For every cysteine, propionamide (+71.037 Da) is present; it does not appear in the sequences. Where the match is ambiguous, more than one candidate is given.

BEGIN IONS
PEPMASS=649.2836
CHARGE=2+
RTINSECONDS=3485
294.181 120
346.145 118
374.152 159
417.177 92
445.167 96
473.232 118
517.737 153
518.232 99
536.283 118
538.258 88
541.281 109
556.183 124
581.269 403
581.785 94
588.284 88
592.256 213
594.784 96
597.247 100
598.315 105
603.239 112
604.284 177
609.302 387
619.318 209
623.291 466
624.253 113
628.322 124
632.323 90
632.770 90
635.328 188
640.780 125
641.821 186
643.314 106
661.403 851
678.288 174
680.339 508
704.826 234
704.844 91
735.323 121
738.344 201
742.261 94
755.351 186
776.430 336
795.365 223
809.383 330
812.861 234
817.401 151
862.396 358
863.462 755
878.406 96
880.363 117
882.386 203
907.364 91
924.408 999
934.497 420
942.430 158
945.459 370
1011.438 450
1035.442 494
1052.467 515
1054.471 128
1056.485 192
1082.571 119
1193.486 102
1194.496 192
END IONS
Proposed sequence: NMQN[Deamidated]AEEWFK 0.99
PTMs: deamidation on N4
Molecular formula: C57H80N14O19S
Error: +6.3 ppm
Bond coverage: 7 of 9
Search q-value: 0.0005
Species: Homo sapiens
Identified fragments:
m/z 294.181: y2
m/z 374.152: b3
m/z 517.737: y8-H2O^2+
m/z 592.256: y9^2+
m/z 609.302: y4
m/z 738.344: y5
m/z 809.383: y6
m/z 924.408: y7
m/z 1035.442: y8-NH3
m/z 1052.467: y8

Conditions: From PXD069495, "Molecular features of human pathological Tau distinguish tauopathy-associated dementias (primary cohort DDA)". Biological source: Homo sapiens. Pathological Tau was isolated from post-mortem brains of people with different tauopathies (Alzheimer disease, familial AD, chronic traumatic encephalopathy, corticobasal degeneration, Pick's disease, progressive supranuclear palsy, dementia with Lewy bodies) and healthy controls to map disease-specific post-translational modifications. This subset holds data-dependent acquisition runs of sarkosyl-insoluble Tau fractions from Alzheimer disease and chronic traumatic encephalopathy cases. Sample details: material: cerebral cortex; clinical group: chronic traumatic encephalopathy; extract: sarkosyl-insoluble fraction. The protease here was trypsin. The instrument was timsTOF Pro.